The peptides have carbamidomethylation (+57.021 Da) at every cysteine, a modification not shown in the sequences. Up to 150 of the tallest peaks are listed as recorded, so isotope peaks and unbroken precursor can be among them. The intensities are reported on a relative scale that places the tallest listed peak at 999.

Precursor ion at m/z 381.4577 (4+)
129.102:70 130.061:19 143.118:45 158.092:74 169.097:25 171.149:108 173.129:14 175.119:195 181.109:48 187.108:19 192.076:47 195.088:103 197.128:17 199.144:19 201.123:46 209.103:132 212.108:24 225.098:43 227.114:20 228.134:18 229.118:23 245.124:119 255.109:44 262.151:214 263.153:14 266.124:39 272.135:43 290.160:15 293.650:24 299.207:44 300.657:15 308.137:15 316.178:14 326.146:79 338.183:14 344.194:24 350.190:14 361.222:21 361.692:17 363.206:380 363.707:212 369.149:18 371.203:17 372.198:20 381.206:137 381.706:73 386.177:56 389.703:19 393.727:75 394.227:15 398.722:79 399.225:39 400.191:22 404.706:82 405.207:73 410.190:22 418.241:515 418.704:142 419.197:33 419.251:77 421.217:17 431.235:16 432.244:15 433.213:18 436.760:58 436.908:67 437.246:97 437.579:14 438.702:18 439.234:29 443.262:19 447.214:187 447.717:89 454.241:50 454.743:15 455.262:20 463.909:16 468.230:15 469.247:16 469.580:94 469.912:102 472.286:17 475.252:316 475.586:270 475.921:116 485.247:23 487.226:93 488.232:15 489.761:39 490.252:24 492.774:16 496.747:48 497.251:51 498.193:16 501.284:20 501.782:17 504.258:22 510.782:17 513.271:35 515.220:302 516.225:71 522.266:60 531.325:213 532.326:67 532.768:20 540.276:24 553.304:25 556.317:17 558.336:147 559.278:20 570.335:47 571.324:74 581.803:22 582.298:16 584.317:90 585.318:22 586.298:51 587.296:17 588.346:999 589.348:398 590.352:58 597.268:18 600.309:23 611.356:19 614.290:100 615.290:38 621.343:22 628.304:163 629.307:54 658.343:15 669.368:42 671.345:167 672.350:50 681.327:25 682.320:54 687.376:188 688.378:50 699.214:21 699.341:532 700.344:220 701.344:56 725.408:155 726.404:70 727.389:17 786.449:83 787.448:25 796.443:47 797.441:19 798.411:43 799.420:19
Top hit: VDRNEIAHGLGVSR
Certainty: 99%
Alternative assignments: n/a
Formula: C63H107N23O21
Calculated mass: 1521.8012 Da
Share of listed intensity explained: 57%
Backbone bonds with an ion: 13 of 13
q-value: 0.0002
Matched peaks: 175.119: y1; 262.151: y2; 361.222: y3; 418.241: y4; 531.325: y5; 588.346: y6; 725.408: y7; 363.206: y7²⁺; 796.443: y8; 398.722: y8²⁺; 455.262: y9²⁺; 436.908: y12³⁺; 475.252: y13³⁺; 371.203: b3; 485.247: b4; 614.290: b5; 798.411: b7; 496.747: b9²⁺; 581.803: b11²⁺; 158.092: y1-NH3; 245.124: y2-NH3; 344.194: y3-NH3; 570.335: y6-H2O; 571.324: y6-NH3; 510.782: y10-H2O²⁺; 597.268: b5-NH3; 187.108: a2; 586.298: a5; 181.109: internal AH-CO; 195.088: internal HG; 209.103: internal AH; 228.134: internal GLG; 266.124: internal AHG; 272.135: internal DR; 386.177: internal DRN; 400.191: internal RNE; 513.271: internal RNEI; 515.220: internal DRNE; 263.153: y2 iso1; 363.707: y7²⁺ iso1; 399.225: y8²⁺ iso1; 419.251: y4 iso1; 437.246: y12³⁺ iso1; 437.579: y12³⁺ iso2; 475.586: y13³⁺ iso1; 475.921: y13³⁺ iso2; 497.251: b9²⁺ iso1; 516.225: internal DRNE iso1; 532.326: y5 iso1; 582.298: b11²⁺ iso1; 587.296: a5 iso1; 589.348: y6 iso1; 590.352: y6 iso2; 615.290: b5 iso1; 726.404: y7 iso1; 797.441: y8 iso1; 799.420: b7 iso1

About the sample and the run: Organism(s): Mycobacterium tuberculosis TBR27. Experimental condition: material: inner membrane domain fraction; medium: Middlebrook 7H9 with OADC. Proteolytic enzyme: trypsin. Spectra from Q Exactive.